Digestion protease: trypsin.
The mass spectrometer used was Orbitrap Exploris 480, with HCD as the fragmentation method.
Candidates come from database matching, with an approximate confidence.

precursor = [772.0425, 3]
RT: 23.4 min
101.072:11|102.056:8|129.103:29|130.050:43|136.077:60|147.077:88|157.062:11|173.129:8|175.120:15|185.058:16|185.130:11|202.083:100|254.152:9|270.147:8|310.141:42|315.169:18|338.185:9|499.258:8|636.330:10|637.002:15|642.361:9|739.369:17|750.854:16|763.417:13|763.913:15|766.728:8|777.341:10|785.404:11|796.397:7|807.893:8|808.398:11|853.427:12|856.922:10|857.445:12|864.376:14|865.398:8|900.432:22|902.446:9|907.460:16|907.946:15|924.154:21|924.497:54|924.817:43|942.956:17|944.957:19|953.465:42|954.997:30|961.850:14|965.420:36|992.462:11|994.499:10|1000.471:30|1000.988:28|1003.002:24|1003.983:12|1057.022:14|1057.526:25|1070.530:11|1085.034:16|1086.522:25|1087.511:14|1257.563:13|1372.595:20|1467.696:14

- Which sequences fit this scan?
  SNLDATVLKDGYQNRDDVYQ
Confidence in the match: 99%

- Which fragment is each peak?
  y1 147.077
y2 310.141
y10 1257.563
y11 1372.595
y12^2 750.854
y14^2 856.922
y15^2 907.460
y16^2 942.956
y17^2 1000.471
y18^2 1057.022
b2 202.083
b3 315.169
b17^2 953.465
b18^2 1003.002
y1-NH3 130.050
y6-H2O 777.341
b2-NH3 185.058
b9-H2O 924.497
b17-NH3^2 944.957
b18-NH3^2 994.499
imm Q 101.072
imm Y 136.077
y18^2 13C 1057.526

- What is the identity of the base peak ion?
  What appears at m/z 202.083 is b2, namely the first 2 residues (SN), charge 1+.

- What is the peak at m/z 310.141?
  What appears at m/z 310.141 is y2, namely the last 2 residues (YQ), charge 1+.